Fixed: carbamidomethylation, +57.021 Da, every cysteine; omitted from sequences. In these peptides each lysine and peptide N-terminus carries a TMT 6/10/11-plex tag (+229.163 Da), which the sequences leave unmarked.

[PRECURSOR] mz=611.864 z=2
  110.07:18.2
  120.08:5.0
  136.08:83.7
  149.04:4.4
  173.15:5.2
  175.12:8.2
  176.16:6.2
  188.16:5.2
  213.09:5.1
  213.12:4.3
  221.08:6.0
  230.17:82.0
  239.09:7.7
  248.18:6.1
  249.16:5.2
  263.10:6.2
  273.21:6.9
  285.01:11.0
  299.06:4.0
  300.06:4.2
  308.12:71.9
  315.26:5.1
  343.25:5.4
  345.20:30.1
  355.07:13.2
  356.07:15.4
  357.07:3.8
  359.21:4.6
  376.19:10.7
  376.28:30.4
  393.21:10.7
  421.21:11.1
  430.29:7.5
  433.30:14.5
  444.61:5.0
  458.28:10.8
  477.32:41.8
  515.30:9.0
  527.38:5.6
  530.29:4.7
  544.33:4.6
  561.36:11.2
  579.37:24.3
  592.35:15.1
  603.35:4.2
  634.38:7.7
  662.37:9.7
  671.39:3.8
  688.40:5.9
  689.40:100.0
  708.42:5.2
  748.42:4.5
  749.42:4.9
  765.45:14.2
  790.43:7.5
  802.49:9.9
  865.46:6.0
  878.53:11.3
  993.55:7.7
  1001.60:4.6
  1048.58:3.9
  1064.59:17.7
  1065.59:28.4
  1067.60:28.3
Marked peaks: 376.28 = y1 +K | 433.30 = y2 +G | 561.36 = y3 +Q | 708.42 = y4 +F | 765.45 = y5 +G | 878.53 = y6 +L | 345.20 = b1 +D | 458.28 = b2 +L | 515.30 = b3 +G | 662.37 = b4 +F | 790.43 = b5 +Q | 544.33 = y3-NH3 | 748.42 = y5-NH3 | 430.29 = a2 | 634.38 = a4 | 603.35 = precursor-NH3²⁺ | 120.08 = F immonium | 230.17 = tag ion
First choice: DLGFQGK (prob. 99%)
Modifications: only the fixed ones
Formula: C50[13C]8H93N11[15N]2O15
Calculated mass: 1221.7123 Da
Matched intensity: 29%
Cleavages seen: 6 of 6
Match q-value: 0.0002
Measured neutral mass: 1221.713 Da

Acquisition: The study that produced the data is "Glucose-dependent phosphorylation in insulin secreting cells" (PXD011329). This sample is of Rattus norvegicus origin. Recorded for this sample: strain: INS-1E; material: cell lysate; medium: Krebs-Ringer bicarbonate HEPES buffer; multiplexed conditions: high glucose 16.7 mM and low glucose 2.5 mM at 5, 30 and 60 min. Protease: trypsin. Tandem mass spectra were obtained on LTQ Orbitrap Elite.